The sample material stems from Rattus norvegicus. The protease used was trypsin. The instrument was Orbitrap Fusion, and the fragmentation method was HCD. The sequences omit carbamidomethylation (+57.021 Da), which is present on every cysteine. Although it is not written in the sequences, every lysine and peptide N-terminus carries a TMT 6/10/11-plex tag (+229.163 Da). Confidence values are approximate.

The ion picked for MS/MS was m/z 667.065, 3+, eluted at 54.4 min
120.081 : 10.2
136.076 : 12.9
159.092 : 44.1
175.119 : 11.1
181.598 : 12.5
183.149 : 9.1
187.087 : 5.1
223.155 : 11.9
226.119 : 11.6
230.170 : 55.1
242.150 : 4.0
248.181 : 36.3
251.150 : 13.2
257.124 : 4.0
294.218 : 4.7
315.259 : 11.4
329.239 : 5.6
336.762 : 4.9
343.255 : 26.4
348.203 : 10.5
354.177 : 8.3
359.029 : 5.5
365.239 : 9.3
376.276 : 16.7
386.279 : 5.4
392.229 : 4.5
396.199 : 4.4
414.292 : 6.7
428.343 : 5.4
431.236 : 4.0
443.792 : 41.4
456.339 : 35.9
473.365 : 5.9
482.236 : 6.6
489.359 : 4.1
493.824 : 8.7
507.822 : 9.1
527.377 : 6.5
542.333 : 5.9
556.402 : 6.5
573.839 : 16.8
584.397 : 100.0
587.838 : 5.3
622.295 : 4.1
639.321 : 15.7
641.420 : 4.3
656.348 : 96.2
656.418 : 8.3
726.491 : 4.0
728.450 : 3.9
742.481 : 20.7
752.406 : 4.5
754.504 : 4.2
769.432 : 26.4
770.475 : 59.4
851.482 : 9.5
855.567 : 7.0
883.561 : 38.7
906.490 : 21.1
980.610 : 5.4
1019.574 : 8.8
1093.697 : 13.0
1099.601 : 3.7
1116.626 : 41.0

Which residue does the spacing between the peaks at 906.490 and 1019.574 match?
The step is 113.084; leucine or isoleucine (L/I) has residue mass 113.084 and matches it.

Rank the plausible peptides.
1. LIQWLPLHLPQQQR [0.99]

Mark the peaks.
  159.092 imm. W
  175.119 y1
  223.155 internal LH-CO
  226.119 internal PQ
  230.170 whole tag
  242.150 internal IQ
  251.150 internal LH
  257.124 internal QQ
  315.259 a1
  343.255 b1
  348.203 internal PLH
  354.177 internal PQQ
  428.343 a2
  431.236 y3
  456.339 b2
  482.236 internal PQQQ
  556.402 a3
  584.397 b3
  639.321 y5-NH3
  656.348 y5
  742.481 a4
  752.406 y6-NH3
  769.432 y6
  770.475 b4
  855.567 a5
  883.561 b5
  906.490 y7
  980.610 b6
  1019.574 y8
  1093.697 b7
  1099.601 y9-NH3
  1116.626 y9

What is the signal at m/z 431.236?
The peak at m/z 431.236 is the ion y3, which here means the last 3 residues (QQR), charge 1+.

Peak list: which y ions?
y1, y3, y5, y6, y7, y8 and y9.